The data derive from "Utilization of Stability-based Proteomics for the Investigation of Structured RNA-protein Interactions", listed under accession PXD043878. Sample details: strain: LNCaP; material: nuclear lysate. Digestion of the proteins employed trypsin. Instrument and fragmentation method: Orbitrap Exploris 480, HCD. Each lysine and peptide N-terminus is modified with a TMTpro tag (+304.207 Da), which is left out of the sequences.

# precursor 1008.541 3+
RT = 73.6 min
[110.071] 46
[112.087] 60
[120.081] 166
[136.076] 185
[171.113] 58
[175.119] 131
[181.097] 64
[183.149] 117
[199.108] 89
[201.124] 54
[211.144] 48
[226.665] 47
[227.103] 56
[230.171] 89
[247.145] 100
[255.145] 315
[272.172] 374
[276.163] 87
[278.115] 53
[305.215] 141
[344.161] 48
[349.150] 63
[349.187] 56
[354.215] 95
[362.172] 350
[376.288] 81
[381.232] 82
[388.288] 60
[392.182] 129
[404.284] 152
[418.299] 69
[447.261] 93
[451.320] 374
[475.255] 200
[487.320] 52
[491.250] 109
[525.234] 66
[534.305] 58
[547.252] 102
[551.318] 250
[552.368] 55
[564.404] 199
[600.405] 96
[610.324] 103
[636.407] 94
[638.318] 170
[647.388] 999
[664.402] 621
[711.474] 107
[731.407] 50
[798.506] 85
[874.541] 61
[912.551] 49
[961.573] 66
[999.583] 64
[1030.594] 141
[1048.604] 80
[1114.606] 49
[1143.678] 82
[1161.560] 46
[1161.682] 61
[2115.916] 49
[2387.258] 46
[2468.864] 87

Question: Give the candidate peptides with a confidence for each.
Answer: VM(ox)IPLSSIPTYNAAMDSNSFLK (0.99)

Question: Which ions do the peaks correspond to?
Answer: {"y1+": 451.32, "y2+": 564.40, "y3+": 711.47, "y4+": 798.51, "y5+": 912.55, "y6+": 999.58, "y7+": 1114.61, "b1+": 404.28, "b2+": 551.32, "b3+": 664.40, "b5+": 874.54, "b6+": 961.57, "b7+": 1048.60, "b8+": 1161.68, "b2-CH4SO+": 487.32, "b3-CH4SO+": 600.41, "b7-H2O+": 1030.59, "b8-H2O+": 1143.68, "a1+": 376.29, "a3+": 636.41, "int(PTY-H2O)": 344.16, "int(YNA)": 349.15, "int(PTY)": 362.17, "int(IPTY)": 475.26, "int(PTYNA)": 547.25, "F immonium": 120.08, "Y immonium": 136.08, "cleaved tag": 305.22}

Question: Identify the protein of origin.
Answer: Zinc fingers and homeoboxes protein 3 (ZHX3, Q9H4I2), residues 299 to 320.

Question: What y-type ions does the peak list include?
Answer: y1, y2, y3, y4, y5, y6 and y7.

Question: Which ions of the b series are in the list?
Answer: b1, b2, b3, b5, b6, b7 and b8.

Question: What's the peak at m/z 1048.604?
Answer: What appears at m/z 1048.604 is b7+, namely the first 7 residues (VMIPLSS), charge 1+.